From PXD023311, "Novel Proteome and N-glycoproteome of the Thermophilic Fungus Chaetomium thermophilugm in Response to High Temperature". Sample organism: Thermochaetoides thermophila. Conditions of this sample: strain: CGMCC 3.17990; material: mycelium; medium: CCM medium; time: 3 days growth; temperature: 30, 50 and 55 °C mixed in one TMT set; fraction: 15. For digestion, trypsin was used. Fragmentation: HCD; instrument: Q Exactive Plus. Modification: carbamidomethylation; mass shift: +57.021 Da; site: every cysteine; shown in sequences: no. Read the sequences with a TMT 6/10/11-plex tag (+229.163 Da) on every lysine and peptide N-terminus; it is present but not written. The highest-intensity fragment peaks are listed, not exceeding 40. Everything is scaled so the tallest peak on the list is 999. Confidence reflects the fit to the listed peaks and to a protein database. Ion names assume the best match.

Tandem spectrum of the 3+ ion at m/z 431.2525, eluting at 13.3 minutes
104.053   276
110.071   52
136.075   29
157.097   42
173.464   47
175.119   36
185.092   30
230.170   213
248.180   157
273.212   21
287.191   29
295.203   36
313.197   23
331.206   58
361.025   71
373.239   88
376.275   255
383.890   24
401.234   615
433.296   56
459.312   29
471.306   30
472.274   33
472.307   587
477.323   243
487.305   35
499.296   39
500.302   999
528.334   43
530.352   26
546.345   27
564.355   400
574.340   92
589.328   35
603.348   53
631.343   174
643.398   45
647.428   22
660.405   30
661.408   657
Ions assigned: 376.28 y1 +K, 477.32 y2 +T, 564.36 y3 +S, 661.41 y4 +P, 331.21 y4^2, 287.19 b1 +G, 401.23 b2 +N, 500.30 b3 +V, 631.34 b4 +M, 459.31 y2-H2O, 546.35 y3-H2O, 643.40 y4-H2O, 373.24 a2, 472.31 a3, 603.35 a4, 157.10 PS-CO internal, 185.09 PS internal, 104.05 imm(M), 230.17 whole tag
Matches:
* GNVMPSTK - 99%
Mods: only the fixed ones | Molecular formula: C50[13C]8H100N12[15N]2O16S | Explained intensity: 84% | Bonds covered: 7 of 7 | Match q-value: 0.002 | Protein match: Uncharacterized protein (CTHT_0029880, G0S8H3) | Organism: Chaetomium thermophilum | Measured neutral mass: 1290.736 Da | Order not shown by the fragments: none